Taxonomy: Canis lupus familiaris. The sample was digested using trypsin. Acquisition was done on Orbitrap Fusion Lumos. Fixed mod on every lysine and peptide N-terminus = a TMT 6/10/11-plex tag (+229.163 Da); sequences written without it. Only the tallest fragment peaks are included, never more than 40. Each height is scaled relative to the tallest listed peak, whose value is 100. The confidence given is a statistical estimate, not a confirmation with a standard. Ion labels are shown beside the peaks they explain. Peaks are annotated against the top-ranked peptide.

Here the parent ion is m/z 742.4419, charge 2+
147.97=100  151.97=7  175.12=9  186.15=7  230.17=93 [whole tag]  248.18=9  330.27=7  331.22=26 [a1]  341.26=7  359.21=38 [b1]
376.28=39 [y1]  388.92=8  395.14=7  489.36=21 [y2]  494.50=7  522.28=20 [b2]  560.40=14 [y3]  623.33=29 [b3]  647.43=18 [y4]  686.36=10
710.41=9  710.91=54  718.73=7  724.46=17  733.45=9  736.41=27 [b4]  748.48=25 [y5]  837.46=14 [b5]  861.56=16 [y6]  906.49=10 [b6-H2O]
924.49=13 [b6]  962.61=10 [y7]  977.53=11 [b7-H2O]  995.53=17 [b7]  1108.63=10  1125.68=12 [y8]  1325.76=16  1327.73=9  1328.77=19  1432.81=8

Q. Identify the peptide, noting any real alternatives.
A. EYTLTSALK (prob. 0.99)

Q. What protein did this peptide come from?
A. AMMECR nuclear protein 1 (AMMECR1, A0A8C0SKH7), residues 189 to 197 (not unique: other genes encoding it, 1).

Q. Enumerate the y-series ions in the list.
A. y1, y2, y3, y4, y5, y6, y7 and y8.